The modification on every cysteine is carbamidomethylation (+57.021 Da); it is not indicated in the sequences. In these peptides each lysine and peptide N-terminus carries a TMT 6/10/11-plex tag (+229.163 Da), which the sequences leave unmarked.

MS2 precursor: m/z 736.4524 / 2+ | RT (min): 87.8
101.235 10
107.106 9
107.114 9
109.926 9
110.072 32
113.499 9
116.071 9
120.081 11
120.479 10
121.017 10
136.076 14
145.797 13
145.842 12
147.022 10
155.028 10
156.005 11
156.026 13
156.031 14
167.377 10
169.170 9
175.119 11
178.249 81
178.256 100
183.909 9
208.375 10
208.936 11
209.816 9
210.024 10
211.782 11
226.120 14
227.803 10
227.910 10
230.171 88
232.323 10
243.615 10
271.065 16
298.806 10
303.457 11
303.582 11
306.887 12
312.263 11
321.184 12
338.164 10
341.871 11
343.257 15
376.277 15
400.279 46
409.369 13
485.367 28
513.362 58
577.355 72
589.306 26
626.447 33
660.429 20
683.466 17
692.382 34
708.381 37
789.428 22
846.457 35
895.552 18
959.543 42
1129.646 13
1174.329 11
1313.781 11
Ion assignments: y1 376.28 | y4 577.36 | y5 692.38 | y6 789.43 | y7 846.46 | y8 959.54 | y10 1129.65 | b1 343.26 | b2 400.28 | b3 513.36 | b4 626.45 | b5 683.47 | b7 895.55 | a3 485.37 | intact tag 230.17
Candidate: IGIIGPN(deam)GSGK (prob. 99%)
PTMs: deamidation on N7; Backbone bonds with an ion: 8 of 10; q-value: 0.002; Protein: ABC transporter related (Dhaf_3220, B8G1I7); Order taken from the database: G8-G10

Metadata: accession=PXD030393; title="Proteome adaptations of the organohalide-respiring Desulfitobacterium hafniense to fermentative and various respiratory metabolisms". The analysed material came from Desulfitobacterium hafniense DCB-2. The sample: strain: DCB-2; material: cells; extract: OFF-Gel peptide fraction; fraction: 04. Digestion was done with trypsin. Mass spectrometer: Orbitrap Fusion Lumos. Fragmentation method: HCD.